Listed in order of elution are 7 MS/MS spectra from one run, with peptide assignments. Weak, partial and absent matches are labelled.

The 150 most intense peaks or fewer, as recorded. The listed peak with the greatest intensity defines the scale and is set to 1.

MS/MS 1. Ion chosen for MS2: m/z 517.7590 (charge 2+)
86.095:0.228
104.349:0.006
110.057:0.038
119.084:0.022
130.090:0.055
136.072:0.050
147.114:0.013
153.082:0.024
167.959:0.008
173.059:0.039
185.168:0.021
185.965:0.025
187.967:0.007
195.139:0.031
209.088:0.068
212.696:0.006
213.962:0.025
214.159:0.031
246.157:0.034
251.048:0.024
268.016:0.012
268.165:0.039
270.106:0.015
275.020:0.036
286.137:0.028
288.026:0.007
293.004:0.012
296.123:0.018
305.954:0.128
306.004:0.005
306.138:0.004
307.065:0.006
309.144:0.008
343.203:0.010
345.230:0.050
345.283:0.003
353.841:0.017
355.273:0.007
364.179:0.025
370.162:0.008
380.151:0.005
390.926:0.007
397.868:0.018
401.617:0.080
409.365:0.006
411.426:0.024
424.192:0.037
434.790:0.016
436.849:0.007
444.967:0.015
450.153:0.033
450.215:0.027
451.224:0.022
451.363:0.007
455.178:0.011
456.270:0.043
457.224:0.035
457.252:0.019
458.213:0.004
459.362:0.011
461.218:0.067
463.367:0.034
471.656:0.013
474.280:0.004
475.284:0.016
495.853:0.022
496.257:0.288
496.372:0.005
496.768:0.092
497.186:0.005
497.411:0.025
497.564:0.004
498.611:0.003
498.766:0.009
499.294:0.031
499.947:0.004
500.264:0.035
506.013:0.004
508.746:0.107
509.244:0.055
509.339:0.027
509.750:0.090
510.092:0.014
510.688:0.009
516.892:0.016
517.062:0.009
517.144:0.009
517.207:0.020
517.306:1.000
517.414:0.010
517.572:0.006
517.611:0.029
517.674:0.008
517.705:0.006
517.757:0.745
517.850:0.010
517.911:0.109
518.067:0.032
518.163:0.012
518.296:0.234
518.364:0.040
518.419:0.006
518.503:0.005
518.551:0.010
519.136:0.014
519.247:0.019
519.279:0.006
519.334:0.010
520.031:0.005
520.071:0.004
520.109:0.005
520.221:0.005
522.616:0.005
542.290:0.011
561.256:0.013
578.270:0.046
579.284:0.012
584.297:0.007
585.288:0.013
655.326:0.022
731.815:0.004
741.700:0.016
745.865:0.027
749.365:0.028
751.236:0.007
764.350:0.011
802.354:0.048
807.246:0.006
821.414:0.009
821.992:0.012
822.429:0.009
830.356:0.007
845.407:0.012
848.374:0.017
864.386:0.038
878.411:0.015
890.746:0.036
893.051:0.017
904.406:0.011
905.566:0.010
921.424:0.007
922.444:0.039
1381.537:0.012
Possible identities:
1. LGDK[Carbamyl]QSESK (about even)
Observed mass: 1033.503 Da
What each peak is: 517.757: prec(2+) | 86.095: immonium L/I | 508.746: prec-18(2+) | 461.218: y8(2+) | 509.244: prec-18(2+) iso1 | 578.270: y5 | 864.386: y7 | 424.192: y7-17(2+) | 749.365: y6 | 286.137: b3 | 450.215: y4 | 147.114: y1 | 561.256: y5-17 | 585.288: b5 | 904.406: y8-17 | 921.424: y8

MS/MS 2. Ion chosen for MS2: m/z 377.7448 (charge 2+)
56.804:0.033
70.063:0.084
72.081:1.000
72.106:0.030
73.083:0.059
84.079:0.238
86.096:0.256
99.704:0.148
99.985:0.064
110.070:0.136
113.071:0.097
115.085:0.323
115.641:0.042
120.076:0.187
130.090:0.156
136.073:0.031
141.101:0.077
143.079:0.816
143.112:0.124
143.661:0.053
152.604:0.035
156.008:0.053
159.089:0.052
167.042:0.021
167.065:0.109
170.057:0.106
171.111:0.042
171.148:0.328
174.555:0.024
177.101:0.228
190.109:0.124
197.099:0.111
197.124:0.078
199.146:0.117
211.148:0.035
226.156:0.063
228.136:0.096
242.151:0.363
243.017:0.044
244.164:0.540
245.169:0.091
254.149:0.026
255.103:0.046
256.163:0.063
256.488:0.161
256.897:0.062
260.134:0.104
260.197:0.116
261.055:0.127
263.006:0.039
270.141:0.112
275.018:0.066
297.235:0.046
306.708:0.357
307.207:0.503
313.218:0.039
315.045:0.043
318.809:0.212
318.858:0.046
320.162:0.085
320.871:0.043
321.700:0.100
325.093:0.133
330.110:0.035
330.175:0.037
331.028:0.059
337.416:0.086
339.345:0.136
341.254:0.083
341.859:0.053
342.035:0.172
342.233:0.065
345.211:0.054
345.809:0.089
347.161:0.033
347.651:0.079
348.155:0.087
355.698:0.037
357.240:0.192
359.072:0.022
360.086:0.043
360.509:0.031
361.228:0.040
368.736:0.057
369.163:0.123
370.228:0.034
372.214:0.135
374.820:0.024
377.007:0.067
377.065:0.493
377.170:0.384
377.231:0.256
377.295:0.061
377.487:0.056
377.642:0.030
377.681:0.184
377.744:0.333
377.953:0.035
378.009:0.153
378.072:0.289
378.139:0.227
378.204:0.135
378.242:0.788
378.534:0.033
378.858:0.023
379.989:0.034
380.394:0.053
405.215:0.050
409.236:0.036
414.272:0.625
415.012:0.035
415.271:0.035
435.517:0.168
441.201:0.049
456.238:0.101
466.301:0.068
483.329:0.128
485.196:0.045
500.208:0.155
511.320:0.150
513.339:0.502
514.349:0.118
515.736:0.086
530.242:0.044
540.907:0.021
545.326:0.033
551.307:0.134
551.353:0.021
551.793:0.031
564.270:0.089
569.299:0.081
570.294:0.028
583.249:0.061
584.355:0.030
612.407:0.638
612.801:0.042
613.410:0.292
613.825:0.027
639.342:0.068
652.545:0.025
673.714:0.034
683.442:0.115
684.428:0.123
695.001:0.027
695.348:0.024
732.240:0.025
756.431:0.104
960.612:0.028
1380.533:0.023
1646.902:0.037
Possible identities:
1. [Carbamyl]-VVVVAPK (highly likely)
Modifications: carbamylation on the N-terminus; Elemental formula: C35H63N9O9; Error: +0.2 ppm; Explained intensity: 34%; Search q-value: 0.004; Observed mass: 753.475 Da
What each peak is: 72.081: immonium V | 143.079: b1 | 612.407: y6 | 414.272: y4 | 244.164: y2 | 513.339: y5 | 242.151: b2 | 306.708: y6(2+) | 377.744: prec(2+) | 115.085: a1 | 613.410: y6 iso1 | 511.320: b5 | 483.329: a5 | 245.169: y2 iso1 | 70.063: immonium P | 226.156: y2-18 | 73.083: immonium V iso1 | 368.736: prec-18(2+) | 313.218: a3

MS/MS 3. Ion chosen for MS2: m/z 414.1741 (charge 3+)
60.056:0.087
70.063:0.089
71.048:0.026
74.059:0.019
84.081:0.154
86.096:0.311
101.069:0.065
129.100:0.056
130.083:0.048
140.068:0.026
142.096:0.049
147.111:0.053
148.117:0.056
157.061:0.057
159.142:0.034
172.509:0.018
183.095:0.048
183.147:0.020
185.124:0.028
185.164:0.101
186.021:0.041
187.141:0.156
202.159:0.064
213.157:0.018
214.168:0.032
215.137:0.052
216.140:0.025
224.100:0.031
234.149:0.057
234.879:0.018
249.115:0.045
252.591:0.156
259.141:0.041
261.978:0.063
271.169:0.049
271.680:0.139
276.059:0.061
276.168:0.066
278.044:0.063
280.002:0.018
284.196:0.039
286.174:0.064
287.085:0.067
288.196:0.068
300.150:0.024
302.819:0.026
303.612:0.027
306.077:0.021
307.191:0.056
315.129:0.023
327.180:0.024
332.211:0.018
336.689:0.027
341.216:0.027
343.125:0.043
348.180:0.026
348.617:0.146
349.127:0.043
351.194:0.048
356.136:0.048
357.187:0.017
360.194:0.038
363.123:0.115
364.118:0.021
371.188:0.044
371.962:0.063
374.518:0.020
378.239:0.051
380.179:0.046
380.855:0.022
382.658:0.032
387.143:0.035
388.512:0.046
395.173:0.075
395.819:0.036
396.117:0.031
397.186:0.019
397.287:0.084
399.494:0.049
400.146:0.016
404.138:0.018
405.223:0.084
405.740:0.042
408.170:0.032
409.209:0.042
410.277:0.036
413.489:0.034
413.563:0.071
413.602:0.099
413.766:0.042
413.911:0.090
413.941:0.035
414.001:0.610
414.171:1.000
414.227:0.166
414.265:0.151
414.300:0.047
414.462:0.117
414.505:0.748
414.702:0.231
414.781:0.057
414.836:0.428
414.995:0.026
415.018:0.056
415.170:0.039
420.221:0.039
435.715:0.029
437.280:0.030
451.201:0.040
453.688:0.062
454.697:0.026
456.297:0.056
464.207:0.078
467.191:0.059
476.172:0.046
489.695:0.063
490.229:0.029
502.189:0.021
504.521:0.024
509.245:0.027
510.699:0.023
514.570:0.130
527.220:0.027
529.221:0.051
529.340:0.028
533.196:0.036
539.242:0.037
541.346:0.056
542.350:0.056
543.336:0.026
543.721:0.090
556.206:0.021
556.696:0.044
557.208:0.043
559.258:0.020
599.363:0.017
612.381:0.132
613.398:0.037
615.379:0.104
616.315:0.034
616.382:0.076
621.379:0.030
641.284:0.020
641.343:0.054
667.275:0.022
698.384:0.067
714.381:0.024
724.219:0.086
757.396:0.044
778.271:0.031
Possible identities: no confident match
Observed mass: 1239.500 Da

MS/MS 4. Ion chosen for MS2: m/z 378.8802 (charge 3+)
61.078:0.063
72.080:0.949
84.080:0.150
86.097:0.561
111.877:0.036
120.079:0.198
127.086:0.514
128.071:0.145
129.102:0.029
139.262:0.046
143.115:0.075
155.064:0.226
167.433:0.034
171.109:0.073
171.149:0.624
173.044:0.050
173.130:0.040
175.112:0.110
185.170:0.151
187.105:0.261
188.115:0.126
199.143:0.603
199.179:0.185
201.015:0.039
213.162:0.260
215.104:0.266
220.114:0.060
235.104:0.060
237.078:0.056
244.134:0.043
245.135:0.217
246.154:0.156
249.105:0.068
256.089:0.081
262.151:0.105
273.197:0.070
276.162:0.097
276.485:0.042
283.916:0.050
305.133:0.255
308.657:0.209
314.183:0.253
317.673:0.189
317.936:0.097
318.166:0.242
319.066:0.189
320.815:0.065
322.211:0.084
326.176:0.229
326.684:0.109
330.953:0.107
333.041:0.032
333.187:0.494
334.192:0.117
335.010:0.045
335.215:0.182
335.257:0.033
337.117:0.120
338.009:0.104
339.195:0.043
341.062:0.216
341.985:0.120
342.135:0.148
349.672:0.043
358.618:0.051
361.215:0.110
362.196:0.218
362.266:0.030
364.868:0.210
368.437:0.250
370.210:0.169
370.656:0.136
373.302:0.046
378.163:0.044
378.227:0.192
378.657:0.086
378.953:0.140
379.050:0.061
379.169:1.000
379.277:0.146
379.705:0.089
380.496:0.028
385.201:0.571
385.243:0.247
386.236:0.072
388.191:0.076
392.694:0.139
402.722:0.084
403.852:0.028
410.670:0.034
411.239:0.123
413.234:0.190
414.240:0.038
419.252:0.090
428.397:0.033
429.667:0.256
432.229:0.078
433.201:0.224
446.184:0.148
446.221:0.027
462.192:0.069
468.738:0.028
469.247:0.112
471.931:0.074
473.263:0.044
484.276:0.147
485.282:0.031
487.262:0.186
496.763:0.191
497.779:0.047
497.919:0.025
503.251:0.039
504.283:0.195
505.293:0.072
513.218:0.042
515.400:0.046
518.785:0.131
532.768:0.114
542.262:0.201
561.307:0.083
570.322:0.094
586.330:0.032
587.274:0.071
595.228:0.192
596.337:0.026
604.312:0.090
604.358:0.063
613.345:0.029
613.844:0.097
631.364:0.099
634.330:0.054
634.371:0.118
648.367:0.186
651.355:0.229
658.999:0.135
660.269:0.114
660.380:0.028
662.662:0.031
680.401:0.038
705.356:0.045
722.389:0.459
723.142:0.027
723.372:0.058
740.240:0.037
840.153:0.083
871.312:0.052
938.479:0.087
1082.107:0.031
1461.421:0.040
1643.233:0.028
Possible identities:
1. VVDVAFK[Carbamyl]ASR (highly likely)
Modifications: carbamylation on K7; Elemental formula: C50H83N15O15; Error: -0.5 ppm; Explained intensity: 27%; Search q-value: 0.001; Observed mass: 1133.619 Da
What each peak is: 72.080: immonium V | 171.149: a2 | 199.143: b2 | 333.187: y3 | 722.389: y6 | 385.243: a4 | 651.355: y5 | 326.176: y5(2+) | 120.079: immonium F | 504.283: y4 | 413.234: b4 | 317.673: y5-17(2+) | 487.262: y4-17 | 484.276: b5 | 411.239: y7(2+) | 334.192: y3 iso1 | 262.151: y2 | 402.722: y7-17(2+) | 634.330: y5-17 | 705.356: y6-17 | 244.134: y2-18 | 414.240: b4 iso1 | 485.282: b5 iso1 | 468.738: y8(2+)

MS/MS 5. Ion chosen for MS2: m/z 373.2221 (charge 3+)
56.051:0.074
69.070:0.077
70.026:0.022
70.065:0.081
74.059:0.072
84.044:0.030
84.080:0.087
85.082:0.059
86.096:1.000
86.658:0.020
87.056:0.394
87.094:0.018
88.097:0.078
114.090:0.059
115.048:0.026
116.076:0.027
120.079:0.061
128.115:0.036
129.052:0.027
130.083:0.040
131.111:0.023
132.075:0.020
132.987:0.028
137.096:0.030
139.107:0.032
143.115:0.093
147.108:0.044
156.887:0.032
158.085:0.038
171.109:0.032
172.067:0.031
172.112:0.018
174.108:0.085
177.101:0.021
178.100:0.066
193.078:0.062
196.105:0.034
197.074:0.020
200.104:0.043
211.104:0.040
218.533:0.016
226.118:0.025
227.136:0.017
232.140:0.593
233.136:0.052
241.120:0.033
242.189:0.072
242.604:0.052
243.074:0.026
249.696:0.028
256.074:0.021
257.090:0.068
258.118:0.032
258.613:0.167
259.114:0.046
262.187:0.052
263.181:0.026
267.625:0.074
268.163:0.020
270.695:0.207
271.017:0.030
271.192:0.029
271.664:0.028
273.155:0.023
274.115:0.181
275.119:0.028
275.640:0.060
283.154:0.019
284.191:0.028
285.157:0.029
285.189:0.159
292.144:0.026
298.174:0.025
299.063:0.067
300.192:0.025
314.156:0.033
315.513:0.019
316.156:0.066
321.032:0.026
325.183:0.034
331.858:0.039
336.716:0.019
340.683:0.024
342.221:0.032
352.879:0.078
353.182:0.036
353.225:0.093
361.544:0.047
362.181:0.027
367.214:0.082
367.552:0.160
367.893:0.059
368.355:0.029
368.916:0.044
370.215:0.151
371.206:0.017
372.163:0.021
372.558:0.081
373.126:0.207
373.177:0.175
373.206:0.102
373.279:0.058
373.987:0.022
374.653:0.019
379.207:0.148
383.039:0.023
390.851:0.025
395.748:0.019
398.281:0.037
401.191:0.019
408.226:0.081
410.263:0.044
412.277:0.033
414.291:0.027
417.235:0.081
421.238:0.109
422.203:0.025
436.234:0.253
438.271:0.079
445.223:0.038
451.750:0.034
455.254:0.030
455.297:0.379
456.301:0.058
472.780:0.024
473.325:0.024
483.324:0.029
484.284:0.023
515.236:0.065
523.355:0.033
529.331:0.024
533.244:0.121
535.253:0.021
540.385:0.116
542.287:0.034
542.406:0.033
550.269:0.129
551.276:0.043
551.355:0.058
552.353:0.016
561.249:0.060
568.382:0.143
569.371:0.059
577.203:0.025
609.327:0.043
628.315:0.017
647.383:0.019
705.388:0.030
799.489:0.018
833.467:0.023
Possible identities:
1. [Carbamyl]-IKIGINGFGR (about even)
2. IK[Carbamyl]IGINGFGR (about even)
Observed mass: 1116.644 Da
What each peak is under the best match: 86.096: immonium L/I | 232.140: y2 | 87.056: immonium N | 455.297: b4 | 436.234: y4 | 285.189: b2 | 379.207: y3 | 568.382: b5 | 550.269: y5 | 533.244: y5-17 | 540.385: a5 | 84.080: immonium K-17 | 367.214: prec-18(3+) | 417.235: y8(2+) | 438.271: b4-17 | 120.079: immonium F | 275.640: y5(2+) | 551.355: b5-17 | 456.301: b4 iso1 | 551.276: y5 iso1 | 398.281: b3 | 285.157: internal GIN | 362.181: y3-17 | 833.467: y8 | 268.163: b2-17 | 552.353: b5-17 iso1

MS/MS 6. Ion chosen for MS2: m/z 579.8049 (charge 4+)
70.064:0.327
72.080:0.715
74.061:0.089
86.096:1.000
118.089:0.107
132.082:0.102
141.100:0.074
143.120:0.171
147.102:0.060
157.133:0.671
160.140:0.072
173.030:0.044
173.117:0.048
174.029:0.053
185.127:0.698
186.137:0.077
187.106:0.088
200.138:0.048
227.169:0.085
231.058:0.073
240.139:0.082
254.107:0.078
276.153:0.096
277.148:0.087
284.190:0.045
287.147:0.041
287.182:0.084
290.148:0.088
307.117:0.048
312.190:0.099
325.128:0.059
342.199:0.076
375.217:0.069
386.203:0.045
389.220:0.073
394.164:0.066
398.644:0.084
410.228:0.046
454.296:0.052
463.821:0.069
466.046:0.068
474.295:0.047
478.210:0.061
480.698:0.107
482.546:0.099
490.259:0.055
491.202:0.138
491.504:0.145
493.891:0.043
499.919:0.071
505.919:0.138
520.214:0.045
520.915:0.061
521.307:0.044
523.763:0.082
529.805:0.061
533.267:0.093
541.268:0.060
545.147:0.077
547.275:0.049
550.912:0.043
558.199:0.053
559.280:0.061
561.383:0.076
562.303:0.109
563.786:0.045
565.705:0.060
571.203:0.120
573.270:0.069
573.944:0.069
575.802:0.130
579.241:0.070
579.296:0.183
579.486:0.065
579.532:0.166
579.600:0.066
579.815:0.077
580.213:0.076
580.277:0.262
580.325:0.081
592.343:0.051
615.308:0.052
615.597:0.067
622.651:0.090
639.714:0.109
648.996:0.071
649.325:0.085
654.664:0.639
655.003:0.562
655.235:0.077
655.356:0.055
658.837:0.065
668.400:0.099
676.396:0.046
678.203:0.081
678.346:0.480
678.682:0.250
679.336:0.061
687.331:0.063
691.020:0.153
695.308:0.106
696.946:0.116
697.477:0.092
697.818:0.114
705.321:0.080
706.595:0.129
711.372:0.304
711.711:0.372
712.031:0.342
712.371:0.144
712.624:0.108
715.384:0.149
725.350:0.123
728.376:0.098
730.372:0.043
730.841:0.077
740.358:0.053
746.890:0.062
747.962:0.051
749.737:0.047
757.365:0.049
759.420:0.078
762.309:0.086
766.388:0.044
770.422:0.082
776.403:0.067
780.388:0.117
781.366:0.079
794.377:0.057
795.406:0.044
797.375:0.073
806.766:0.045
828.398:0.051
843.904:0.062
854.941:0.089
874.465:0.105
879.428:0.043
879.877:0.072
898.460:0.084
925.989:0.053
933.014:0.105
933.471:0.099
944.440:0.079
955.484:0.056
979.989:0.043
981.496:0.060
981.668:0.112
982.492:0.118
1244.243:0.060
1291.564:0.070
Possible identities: not identified
Observed mass: 2315.190 Da

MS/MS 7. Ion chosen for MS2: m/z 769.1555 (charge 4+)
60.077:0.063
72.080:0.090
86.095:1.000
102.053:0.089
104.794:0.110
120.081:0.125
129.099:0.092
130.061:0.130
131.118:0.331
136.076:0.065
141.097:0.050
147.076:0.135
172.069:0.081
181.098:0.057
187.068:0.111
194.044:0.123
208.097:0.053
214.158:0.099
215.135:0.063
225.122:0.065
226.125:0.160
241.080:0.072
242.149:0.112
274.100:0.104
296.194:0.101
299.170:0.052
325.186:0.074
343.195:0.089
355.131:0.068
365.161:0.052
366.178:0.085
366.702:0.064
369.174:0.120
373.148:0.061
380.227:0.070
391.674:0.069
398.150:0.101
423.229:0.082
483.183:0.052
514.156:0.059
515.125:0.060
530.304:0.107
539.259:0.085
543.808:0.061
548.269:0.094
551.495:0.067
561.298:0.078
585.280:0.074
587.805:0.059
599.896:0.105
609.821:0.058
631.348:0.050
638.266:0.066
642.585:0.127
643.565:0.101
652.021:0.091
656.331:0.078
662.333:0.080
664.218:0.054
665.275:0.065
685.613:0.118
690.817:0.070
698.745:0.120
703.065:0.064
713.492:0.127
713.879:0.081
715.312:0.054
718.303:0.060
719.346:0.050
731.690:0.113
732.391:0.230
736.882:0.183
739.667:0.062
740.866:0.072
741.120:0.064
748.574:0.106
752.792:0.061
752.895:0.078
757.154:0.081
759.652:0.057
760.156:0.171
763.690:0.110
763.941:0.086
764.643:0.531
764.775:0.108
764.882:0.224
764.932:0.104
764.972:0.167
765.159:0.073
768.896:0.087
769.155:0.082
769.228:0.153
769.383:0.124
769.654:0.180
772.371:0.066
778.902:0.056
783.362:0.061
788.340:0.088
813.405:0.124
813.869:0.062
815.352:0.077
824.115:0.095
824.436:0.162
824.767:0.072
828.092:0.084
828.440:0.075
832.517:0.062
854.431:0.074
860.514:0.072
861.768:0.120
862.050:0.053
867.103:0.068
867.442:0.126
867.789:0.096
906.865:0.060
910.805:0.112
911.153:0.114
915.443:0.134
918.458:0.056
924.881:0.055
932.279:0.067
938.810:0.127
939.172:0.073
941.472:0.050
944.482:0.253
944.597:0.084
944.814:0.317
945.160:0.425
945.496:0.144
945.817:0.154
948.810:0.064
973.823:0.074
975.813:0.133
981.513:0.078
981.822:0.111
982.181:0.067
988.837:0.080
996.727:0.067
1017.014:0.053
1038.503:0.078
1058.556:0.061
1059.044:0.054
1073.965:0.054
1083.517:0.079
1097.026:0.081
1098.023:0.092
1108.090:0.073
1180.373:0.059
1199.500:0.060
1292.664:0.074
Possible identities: none found
Observed mass: 3072.593 Da

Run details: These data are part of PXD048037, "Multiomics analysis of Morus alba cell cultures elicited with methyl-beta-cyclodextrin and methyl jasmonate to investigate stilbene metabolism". In terms of species, the sample is from Morus alba. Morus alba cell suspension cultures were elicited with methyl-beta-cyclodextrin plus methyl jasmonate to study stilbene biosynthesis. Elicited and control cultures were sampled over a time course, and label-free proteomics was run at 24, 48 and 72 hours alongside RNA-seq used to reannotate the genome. Peptides were generated by digestion with trypsin. Fragment spectra were generated by CID and measured on 6550 iFunnel Q-TOF LC/MS.